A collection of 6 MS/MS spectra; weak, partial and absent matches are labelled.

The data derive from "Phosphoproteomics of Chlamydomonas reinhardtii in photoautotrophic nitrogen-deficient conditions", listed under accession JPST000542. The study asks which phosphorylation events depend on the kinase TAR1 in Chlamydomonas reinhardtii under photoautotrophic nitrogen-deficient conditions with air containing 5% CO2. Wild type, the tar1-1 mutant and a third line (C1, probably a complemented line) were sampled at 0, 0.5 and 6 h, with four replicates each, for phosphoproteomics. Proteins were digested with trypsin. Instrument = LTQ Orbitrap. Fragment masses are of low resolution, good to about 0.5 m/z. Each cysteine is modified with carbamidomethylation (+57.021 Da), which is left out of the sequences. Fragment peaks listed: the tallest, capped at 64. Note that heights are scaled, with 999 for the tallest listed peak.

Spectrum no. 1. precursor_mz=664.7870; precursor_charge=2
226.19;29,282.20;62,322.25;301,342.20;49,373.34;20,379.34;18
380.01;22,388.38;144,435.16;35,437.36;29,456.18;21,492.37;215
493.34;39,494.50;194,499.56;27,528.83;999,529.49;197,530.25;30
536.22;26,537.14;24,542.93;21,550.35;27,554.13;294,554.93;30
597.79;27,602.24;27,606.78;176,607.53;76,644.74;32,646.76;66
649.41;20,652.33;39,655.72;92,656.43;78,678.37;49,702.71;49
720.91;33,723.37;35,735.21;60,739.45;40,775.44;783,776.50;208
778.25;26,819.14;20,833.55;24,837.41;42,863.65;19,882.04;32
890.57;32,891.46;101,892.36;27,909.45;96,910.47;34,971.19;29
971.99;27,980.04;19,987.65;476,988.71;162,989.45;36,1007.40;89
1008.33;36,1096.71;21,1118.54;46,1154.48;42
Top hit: SSS[+79.9663]PDPWGIFR
How sure: 85%
Next best: S[+79.9663]SSPDPWGIFR [5%]; SS[+79.9663]SPDPWGIFR [5%]
The doubt is over which residue is modified.
Calculated monoisotopic mass: 1327.5598 Da
Observed mass: 1327.559 Da
Labelled peaks for the first candidate:
226.19;29 (?),282.20;62 (?),322.25;301 (y2),342.20;49 (b3),373.34;20 (?),379.34;18 (?)
380.01;22 (?),388.38;144 (y6^2),435.16;35 (y3),437.36;29 (?),456.18;21 (b5-H3PO4),492.37;215 (y4)
493.34;39 (y4 M+1),494.50;194 (y8^2),499.56;27 (?),528.83;999 (y9-H3PO4^2),529.49;197 (?),530.25;30 (?)
536.22;26 (b5-H2O),537.14;24 (?),542.93;21 (?),550.35;27 (?),554.13;294 (b5),554.93;30 (b5 M+1)
597.79;27 (?),602.24;27 (?),606.78;176 (?),607.53;76 (?),644.74;32 (?),646.76;66 (?)
649.41;20 (?),652.33;39 (?),655.72;92 (p-H2O^2),656.43;78 (?),678.37;49 (y5),702.71;49 (?)
720.91;33 (?),723.37;35 (?),735.21;60 (?),739.45;40 (b7-H3PO4),775.44;783 (y6),776.50;208 (y6 M+1)
778.25;26 (?),819.14;20 (?),833.55;24 (?),837.41;42 (b7),863.65;19 (?),882.04;32 (?)
890.57;32 (y7),891.46;101 (?),892.36;27 (?),909.45;96 (b9-H3PO4),910.47;34 (b9-H3PO4 M+1),971.19;29 (?)
971.99;27 (?),980.04;19 (?),987.65;476 (y8),988.71;162 (y8 M+1),989.45;36 (b9-H2O),1007.40;89 (b9)
1008.33;36 (b9 M+1),1096.71;21 (?),1118.54;46 (?),1154.48;42 (?)

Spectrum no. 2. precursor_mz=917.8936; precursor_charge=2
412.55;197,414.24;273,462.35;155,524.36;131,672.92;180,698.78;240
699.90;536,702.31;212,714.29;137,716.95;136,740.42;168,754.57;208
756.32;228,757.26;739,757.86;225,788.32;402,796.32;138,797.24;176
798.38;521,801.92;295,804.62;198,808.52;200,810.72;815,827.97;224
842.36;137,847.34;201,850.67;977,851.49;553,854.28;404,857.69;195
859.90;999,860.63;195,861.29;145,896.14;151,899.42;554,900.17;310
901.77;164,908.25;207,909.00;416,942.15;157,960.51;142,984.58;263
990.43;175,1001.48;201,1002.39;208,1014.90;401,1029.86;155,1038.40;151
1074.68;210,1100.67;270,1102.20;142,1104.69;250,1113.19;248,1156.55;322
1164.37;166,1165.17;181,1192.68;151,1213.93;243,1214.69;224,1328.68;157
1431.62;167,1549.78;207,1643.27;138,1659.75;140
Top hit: GPS[+79.9663]GSGVLVM[+15.9949]GGPSS[+79.9663]LTR
How sure: 35%
Next best: GPS[+79.9663]GSGVLVM[+15.9949]GGPS[+79.9663]SLTR [25%]; GPS[+79.9663]GSGVLVM[+15.9949]GGPSSLT[+79.9663]R [20%]; GPSGS[+79.9663]GVLVM[+15.9949]GGPSS[+79.9663]LTR [10%]
The doubt is over which residue is modified.
Observed mass: 1833.773 Da
Labelled peaks for the first candidate:
412.55;197 (?),414.24;273 (?),462.35;155 (?),524.36;131 (b7-H3PO4),672.92;180 (?),698.78;240 (?)
699.90;536 (?),702.31;212 (?),714.29;137 (?),716.95;136 (?),740.42;168 (y6),754.57;208 (?)
756.32;228 (?),757.26;739 (y15^2),757.86;225 (?),788.32;402 (?),796.32;138 (?),797.24;176 (?)
798.38;521 (?),801.92;295 (?),804.62;198 (?),808.52;200 (?),810.72;815 (?),827.97;224 (?)
842.36;137 (?),847.34;201 (?),850.67;977 (?),851.49;553 (?),854.28;404 (y8),857.69;195 (?)
859.90;999 (?),860.63;195 (?),861.29;145 (?),896.14;151 (?),899.42;554 (?),900.17;310 (?)
901.77;164 (?),908.25;207 (?),909.00;416 (p-H2O^2),942.15;157 (?),960.51;142 (?),984.58;263 (y9-NH3)
990.43;175 (?),1001.48;201 (y9),1002.39;208 (?),1014.90;401 (?),1029.86;155 (?),1038.40;151 (b11)
1074.68;210 (?),1100.67;270 (y10),1102.20;142 (?),1104.69;250 (?),1113.19;248 (?),1156.55;322 (?)
1164.37;166 (?),1165.17;181 (?),1192.68;151 (b13),1213.93;243 (y11),1214.69;224 (?),1328.68;157 (?)
1431.62;167 (?),1549.78;207 (?),1643.27;138 (?),1659.75;140 (?)

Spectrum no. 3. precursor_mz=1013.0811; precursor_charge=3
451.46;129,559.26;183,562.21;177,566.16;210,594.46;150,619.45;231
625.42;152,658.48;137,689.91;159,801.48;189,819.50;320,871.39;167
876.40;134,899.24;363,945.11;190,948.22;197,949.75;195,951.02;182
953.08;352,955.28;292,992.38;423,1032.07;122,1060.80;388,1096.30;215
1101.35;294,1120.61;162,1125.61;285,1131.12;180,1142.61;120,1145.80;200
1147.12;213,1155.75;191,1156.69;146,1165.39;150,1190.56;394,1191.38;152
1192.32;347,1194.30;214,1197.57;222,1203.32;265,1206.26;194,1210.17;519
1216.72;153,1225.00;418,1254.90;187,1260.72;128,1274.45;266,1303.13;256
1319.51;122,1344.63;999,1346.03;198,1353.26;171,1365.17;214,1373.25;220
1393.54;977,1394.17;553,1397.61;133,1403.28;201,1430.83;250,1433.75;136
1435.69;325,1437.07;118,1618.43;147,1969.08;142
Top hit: VADFTVS[+79.9663]SDEEDNDAEEEGVEAGGATVSK
How sure: 40%
Next best: VADFTVSS[+79.9663]DEEDNDAEEEGVEAGGATVSK [30%]; VADFT[+79.9663]VSSDEEDNDAEEEGVEAGGATVSK [20%]
The doubt is over which residue is modified.
Observed mass: 3036.221 Da
Labelled peaks for the first candidate:
451.46;129 (?),559.26;183 (?),562.21;177 (y6),566.16;210 (?),594.46;150 (?),619.45;231 (y7)
625.42;152 (?),658.48;137 (?),689.91;159 (?),801.48;189 (y9-H2O),819.50;320 (y9),871.39;167 (?)
876.40;134 (?),899.24;363 (?),945.11;190 (y19-H2O^2),948.22;197 (?),949.75;195 (?),951.02;182 (?)
953.08;352 (?),955.28;292 (?),992.38;423 (?),1032.07;122 (b18^2),1060.80;388 (b19^2 or b20-H3PO4^2),1096.30;215 (?)
1101.35;294 (?),1120.61;162 (?),1125.61;285 (b21-H3PO4^2),1131.12;180 (?),1142.61;120 (?),1145.80;200 (?)
1147.12;213 (?),1155.75;191 (?),1156.69;146 (?),1165.39;150 (b21-H2O^2),1190.56;394 (?),1191.38;152 (?)
1192.32;347 (?),1194.30;214 (?),1197.57;222 (?),1203.32;265 (y23^2 or y24-H3PO4^2),1206.26;194 (?),1210.17;519 (b22^2)
1216.72;153 (?),1225.00;418 (?),1254.90;187 (?),1260.72;128 (?),1274.45;266 (?),1303.13;256 (y25^2)
1319.51;122 (?),1344.63;999 (?),1346.03;198 (?),1353.26;171 (b26^2),1365.17;214 (?),1373.25;220 (?)
1393.54;977 (b27-H2O^2),1394.17;553 (?),1397.61;133 (?),1403.28;201 (?),1430.83;250 (?),1433.75;136 (y15)
1435.69;325 (?),1437.07;118 (b28-H2O^2),1618.43;147 (?),1969.08;142 (?)

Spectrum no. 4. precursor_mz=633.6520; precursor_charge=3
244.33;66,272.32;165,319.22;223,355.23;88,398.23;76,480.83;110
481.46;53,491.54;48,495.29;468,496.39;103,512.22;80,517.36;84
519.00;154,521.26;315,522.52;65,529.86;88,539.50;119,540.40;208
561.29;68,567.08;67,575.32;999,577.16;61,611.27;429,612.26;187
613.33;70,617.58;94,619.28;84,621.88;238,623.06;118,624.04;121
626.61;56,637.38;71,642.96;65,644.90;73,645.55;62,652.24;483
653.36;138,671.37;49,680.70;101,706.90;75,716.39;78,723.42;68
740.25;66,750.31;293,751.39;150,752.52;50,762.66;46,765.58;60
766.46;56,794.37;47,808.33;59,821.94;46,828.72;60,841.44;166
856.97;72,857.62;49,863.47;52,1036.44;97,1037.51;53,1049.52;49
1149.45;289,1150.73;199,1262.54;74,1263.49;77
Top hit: GCELGYAADVLVPPQPGR
How sure: 85%
Calculated monoisotopic mass: 1897.9356 Da
Observed mass: 1897.934 Da
Labelled peaks:
244.33;66 (?),272.32;165 (?),319.22;223 (a3),355.23;88 (?),398.23;76 (?),480.83;110 (?)
481.46;53 (?),491.54;48 (?),495.29;468 (?),496.39;103 (?),512.22;80 (?),517.36;84 (b5)
519.00;154 (b10^2),521.26;315 (?),522.52;65 (?),529.86;88 (?),539.50;119 (y10^2),540.40;208 (?)
561.29;68 (?),567.08;67 (?),575.32;999 (b11^2 or y11^2),577.16;61 (?),611.27;429 (?),612.26;187 (?)
613.33;70 (?),617.58;94 (?),619.28;84 (?),621.88;238 (?),623.06;118 (?),624.04;121 (?)
626.61;56 (?),637.38;71 (?),642.96;65 (?),644.90;73 (?),645.55;62 (?),652.24;483 (a6)
653.36;138 (?),671.37;49 (?),680.70;101 (?),706.90;75 (?),716.39;78 (?),723.42;68 (?)
740.25;66 (?),750.31;293 (y7),751.39;150 (?),752.52;50 (?),762.66;46 (?),765.58;60 (?)
766.46;56 (?),794.37;47 (a8),808.33;59 (?),821.94;46 (?),828.72;60 (?),841.44;166 (y16^2)
856.97;72 (?),857.62;49 (?),863.47;52 (y8),1036.44;97 (b10),1037.51;53 (b10 M+1),1049.52;49 (?)
1149.45;289 (b11),1150.73;199 (?),1262.54;74 (?),1263.49;77 (?)

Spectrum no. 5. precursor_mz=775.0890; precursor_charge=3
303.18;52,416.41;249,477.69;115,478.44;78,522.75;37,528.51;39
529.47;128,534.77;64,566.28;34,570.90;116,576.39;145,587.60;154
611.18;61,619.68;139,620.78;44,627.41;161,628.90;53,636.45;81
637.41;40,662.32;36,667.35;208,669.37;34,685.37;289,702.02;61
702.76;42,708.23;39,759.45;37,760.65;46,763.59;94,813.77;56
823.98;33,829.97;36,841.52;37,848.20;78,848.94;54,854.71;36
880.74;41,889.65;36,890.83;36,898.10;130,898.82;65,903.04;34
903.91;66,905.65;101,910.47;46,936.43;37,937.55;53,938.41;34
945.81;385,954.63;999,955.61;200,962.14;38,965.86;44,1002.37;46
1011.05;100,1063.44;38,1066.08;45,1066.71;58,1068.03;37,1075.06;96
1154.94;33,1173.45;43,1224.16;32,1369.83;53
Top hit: ALAHAPSLQS[+79.9663]LSLPSQLLLQR
How sure: 80%
Next best: ALAHAPS[+79.9663]LQSLSLPSQLLLQR [15%]
The doubt is over which residue is modified.
Observed mass: 2322.245 Da
Labelled peaks for the first candidate:
303.18;52 (y2),416.41;249 (y3),477.69;115 (?),478.44;78 (?),522.75;37 (?),528.51;39 (?)
529.47;128 (y4),534.77;64 (?),566.28;34 (?),570.90;116 (?),576.39;145 (b11-H2O^2),587.60;154 (?)
611.18;61 (?),619.68;139 (?),620.78;44 (?),627.41;161 (?),628.90;53 (b12^2),636.45;81 (b13-H3PO4^2)
637.41;40 (?),662.32;36 (?),667.35;208 (?),669.37;34 (?),685.37;289 (b13^2 or b14-H3PO4^2),702.02;61 (?)
702.76;42 (?),708.23;39 (?),759.45;37 (?),760.65;46 (?),763.59;94 (?),813.77;56 (?)
823.98;33 (?),829.97;36 (?),841.52;37 (b16^2),848.20;78 (?),848.94;54 (b17-H3PO4^2),854.71;36 (?)
880.74;41 (?),889.65;36 (b9),890.83;36 (?),898.10;130 (b17^2),898.82;65 (?),903.04;34 (?)
903.91;66 (?),905.65;101 (b18-H3PO4^2),910.47;46 (?),936.43;37 (?),937.55;53 (?),938.41;34 (?)
945.81;385 (b18-H2O^2),954.63;999 (y8),955.61;200 (y8 M+1),962.14;38 (b19-H3PO4^2),965.86;44 (?),1002.37;46 (?)
1011.05;100 (b19^2),1063.44;38 (?),1066.08;45 (?),1066.71;58 (?),1068.03;37 (?),1075.06;96 (b20^2)
1154.94;33 (y10),1173.45;43 (?),1224.16;32 (?),1369.83;53 (b13)

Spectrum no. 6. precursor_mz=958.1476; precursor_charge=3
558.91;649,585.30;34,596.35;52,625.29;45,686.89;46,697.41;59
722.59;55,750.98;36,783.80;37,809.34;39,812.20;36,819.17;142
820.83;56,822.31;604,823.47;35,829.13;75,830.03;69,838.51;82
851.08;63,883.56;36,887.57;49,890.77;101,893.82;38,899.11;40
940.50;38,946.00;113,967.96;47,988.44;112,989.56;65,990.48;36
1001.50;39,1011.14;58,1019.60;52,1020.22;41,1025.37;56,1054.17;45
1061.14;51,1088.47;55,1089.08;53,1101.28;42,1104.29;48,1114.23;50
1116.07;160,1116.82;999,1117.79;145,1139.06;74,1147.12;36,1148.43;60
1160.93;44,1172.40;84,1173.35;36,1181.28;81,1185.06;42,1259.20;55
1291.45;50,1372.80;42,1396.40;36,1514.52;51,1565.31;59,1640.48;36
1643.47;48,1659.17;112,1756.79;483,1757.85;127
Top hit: TGS[+79.9663]GM[+15.9949]LPTFLASLAEALPPPQTPIGPGR
How sure: 50%
Next best: T[+79.9663]GSGM[+15.9949]LPTFLASLAEALPPPQTPIGPGR [40%]
The doubt is over which residue is modified.
Observed mass: 2871.421 Da
Labelled peaks for the first candidate:
558.91;649 (y11^2),585.30;34 (?),596.35;52 (y6),625.29;45 (b6-H2O),686.89;46 (?),697.41;59 (y7)
722.59;55 (?),750.98;36 (y15^2),783.80;37 (?),809.34;39 (?),812.20;36 (?),819.17;142 (?)
820.83;56 (?),822.31;604 (b16^2),823.47;35 (?),829.13;75 (?),830.03;69 (?),838.51;82 (?)
851.08;63 (y17^2),883.56;36 (?),887.57;49 (?),890.77;101 (?),893.82;38 (?),899.11;40 (?)
940.50;38 (?),946.00;113 (?),967.96;47 (?),988.44;112 (b9),989.56;65 (b9 M+1),990.48;36 (?)
1001.50;39 (y10-H2O),1011.14;58 (?),1019.60;52 (y10),1020.22;41 (?),1025.37;56 (?),1054.17;45 (?)
1061.14;51 (?),1088.47;55 (?),1089.08;53 (?),1101.28;42 (?),1104.29;48 (?),1114.23;50 (?)
1116.07;160 (y22^2),1116.82;999 (y11),1117.79;145 (y11 M+1),1139.06;74 (?),1147.12;36 (?),1148.43;60 (?)
1160.93;44 (?),1172.40;84 (y23^2 or b11),1173.35;36 (?),1181.28;81 (?),1185.06;42 (?),1259.20;55 (?)
1291.45;50 (?),1372.80;42 (b13),1396.40;36 (?),1514.52;51 (?),1565.31;59 (?),1640.48;36 (?)
1643.47;48 (?),1659.17;112 (?),1756.79;483 (b17),1757.85;127 (b17 M+1)